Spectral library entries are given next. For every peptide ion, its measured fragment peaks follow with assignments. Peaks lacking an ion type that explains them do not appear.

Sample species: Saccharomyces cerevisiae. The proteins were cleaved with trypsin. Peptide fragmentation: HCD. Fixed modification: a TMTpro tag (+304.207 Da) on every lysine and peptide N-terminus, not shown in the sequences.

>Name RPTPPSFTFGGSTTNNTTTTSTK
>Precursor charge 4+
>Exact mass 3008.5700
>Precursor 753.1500
m/z,I(rel),assignment
120.0806,11,immonium F
185.0917,41,int(PS)
203.1022,14,int(TT)
216.0975,19,int(TN)
229.0928,9,int(NN)
305.2138,10,tag ion
451.3199,89,y1
461.3167,10,b1
544.3151,26,b7(2+)
552.3678,92,y2
585.8321,13,b8-H2O(2+)
594.8387,43,b8(2+)
639.3993,100,y3
659.4164,11,b3
668.3721,31,b9(2+)
696.8826,38,b10(2+)
725.3936,62,b11(2+)
740.4465,64,y4
759.9039,24,b12-H2O(2+)
768.9097,51,b12(2+)
810.4288,33,b13-H2O(2+)
810.9297,45,b13-H2O(2+) M+1
819.4336,35,b13(2+)
819.9352,46,b13(2+) M+1
841.4946,58,y5
860.9514,27,b14-H2O(2+)
869.9558,26,b14(2+)
870.4586,35,b14(2+) M+1
926.9802,39,b15(2+)
927.4796,57,b15(2+) M+1
942.5416,33,y6
975.4897,10,b16-NH3(2+)
975.9890,13,b16-NH3(2+) M+1
984.0004,24,b16(2+)
984.5008,36,b16(2+) M+1
1087.6208,12,b7
1188.6688,10,b8
//
Reliability: 0.99